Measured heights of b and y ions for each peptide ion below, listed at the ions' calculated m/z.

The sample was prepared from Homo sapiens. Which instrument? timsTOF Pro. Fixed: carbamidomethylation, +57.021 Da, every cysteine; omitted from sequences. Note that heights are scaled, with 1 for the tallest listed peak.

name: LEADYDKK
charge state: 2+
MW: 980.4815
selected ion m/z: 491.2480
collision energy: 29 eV
Ion m/z | Height | Ion
--- | --- | ---
868.40 | 0.309 | y7
739.36 | 1.000 | y6
668.33 | 0.407 | y5
553.30 | 0.397 | y4
390.23 | 0.485 | y3
$$$$

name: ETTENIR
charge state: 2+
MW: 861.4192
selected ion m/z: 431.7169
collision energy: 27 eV
Ion m/z | Height | Ion
--- | --- | ---
733.38 | 0.697 | y6
632.34 | 0.647 | y5
575.23 | 1.000 | b5
531.29 | 0.738 | y4
402.25 | 0.779 | y3
288.20 | 0.754 | y2
$$$$

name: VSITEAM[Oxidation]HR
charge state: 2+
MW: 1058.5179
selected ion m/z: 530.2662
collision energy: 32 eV
Ion m/z | Height | Ion
--- | --- | ---
960.46 | 0.812 | y8
873.42 | 0.616 | y7
760.34 | 0.589 | y6
748.35 | 0.821 | b7
659.29 | 0.669 | y5
530.28 | 1.000 | b5
530.25 | 0.696 | y4
$$$$

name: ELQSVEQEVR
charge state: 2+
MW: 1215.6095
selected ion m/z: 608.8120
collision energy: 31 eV
Ion m/z | Height | Ion
--- | --- | ---
974.49 | 0.365 | y8
846.43 | 1.000 | y7
759.40 | 0.712 | y6
660.33 | 0.772 | y5
531.29 | 0.575 | y4
403.23 | 0.593 | y3
$$$$

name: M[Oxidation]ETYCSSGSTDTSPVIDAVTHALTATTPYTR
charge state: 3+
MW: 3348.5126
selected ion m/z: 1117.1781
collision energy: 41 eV
Ion m/z | Height | Ion
--- | --- | ---
1281.64 | 0.351 | y25(2+)
1238.12 | 0.595 | y24(2+)
1128.48 | 0.504 | b21(2+)
1023.55 | 0.522 | y9
809.42 | 0.504 | y7
751.90 | 1.000 | y14(2+)
701.23 | 0.622 | b5
378.13 | 0.955 | b3
$$$$

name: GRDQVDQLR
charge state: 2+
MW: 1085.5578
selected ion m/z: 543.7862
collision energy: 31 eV
Ion m/z | Height | Ion
--- | --- | ---
912.45 | 0.731 | b8
873.44 | 0.827 | y7
799.37 | 0.894 | b7
758.42 | 1.000 | y6
671.31 | 0.731 | b6
630.36 | 0.615 | y5
556.28 | 0.808 | b5
531.29 | 0.836 | y4
457.22 | 0.625 | b4
416.26 | 0.500 | y3
329.16 | 0.885 | b3
$$$$

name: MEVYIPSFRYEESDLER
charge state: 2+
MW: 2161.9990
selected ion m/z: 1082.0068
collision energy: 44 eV
Ion m/z | Height | Ion
--- | --- | ---
1415.67 | 0.679 | b11
1343.62 | 0.698 | y10
820.39 | 0.972 | b7
748.35 | 1.000 | y6
619.30 | 0.783 | y5
523.22 | 0.868 | b4
360.16 | 0.849 | b3
$$$$

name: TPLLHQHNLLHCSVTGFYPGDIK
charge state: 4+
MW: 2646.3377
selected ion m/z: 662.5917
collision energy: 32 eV
Ion m/z | Height | Ion
--- | --- | ---
1167.66 | 0.349 | b10
1096.57 | 0.302 | y10
1054.58 | 0.333 | b9
997.50 | 0.195 | y9
979.48 | 0.456 | y17(2+)
978.50 | 0.590 | b17(2+)
941.50 | 0.497 | b8
904.96 | 0.502 | b16(2+)
896.45 | 0.323 | y8
853.93 | 0.359 | y15(2+)
839.43 | 0.395 | y7
827.45 | 0.492 | b7
825.93 | 0.543 | b14(2+)
797.39 | 0.431 | y14(2+)
776.40 | 0.333 | b13(2+)
692.36 | 0.297 | y6
690.39 | 0.118 | b6
592.30 | 0.795 | y11(2+)
562.33 | 0.374 | b5
529.30 | 0.354 | y5
527.79 | 0.472 | b9(2+)
499.25 | 1.000 | y9(2+)
432.25 | 0.554 | y4
414.23 | 0.436 | b7(2+)
312.19 | 0.426 | b3
260.20 | 0.390 | y2
$$$$

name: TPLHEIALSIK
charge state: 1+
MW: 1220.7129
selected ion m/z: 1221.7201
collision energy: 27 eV
Ion m/z | Height | Ion
--- | --- | ---
910.54 | 0.576 | y8
875.50 | 1.000 | b8
691.38 | 0.465 | b6
531.35 | 0.818 | y5
449.25 | 0.444 | b4
$$$$

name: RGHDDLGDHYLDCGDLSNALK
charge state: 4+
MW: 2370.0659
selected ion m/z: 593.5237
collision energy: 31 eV
Ion m/z | Height | Ion
--- | --- | ---
1092.50 | 0.263 | y10
1003.43 | 0.227 | b9
866.38 | 0.437 | b8
863.85 | 0.555 | b15(2+)
839.38 | 0.376 | y15(2+)
817.44 | 0.409 | y8
777.82 | 0.356 | b13(2+)
760.42 | 0.381 | y7
751.35 | 0.296 | b7
697.81 | 0.275 | b12(2+)
694.33 | 0.231 | b6
645.39 | 0.267 | y6
583.75 | 0.433 | b10(2+)
581.24 | 0.526 | b5
532.31 | 0.154 | y5
502.22 | 0.292 | b9(2+)
466.22 | 0.223 | b4
445.28 | 0.182 | y4
351.19 | 0.134 | b3
347.67 | 0.336 | b6(2+)
331.23 | 1.000 | y3
291.12 | 0.542 | b5(2+)
$$$$

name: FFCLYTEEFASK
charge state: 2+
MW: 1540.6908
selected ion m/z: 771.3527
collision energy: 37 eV
Ion m/z | Height | Ion
--- | --- | ---
1308.56 | 0.172 | b10
1247.56 | 0.240 | y10
1087.53 | 0.302 | y9
974.45 | 1.000 | y8
811.38 | 0.634 | y7
710.34 | 0.143 | y6
455.17 | 0.248 | b3
452.25 | 0.391 | y4
$$$$

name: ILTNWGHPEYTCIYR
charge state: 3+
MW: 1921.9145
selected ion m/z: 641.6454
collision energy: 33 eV
Ion m/z | Height | Ion
--- | --- | ---
1295.58 | 0.584 | y10
1101.50 | 0.394 | y8
1004.45 | 0.540 | y7
905.42 | 0.759 | y14(2+)
875.41 | 0.241 | y6
848.88 | 0.518 | y13(2+)
798.36 | 0.453 | y12(2+)
741.34 | 0.518 | y11(2+)
712.34 | 0.474 | y5
648.30 | 0.701 | y10(2+)
619.78 | 0.730 | y9(2+)
611.30 | 0.723 | y4
606.30 | 0.547 | b10(2+)
551.26 | 1.000 | y8(2+)
338.18 | 0.767 | y2
$$$$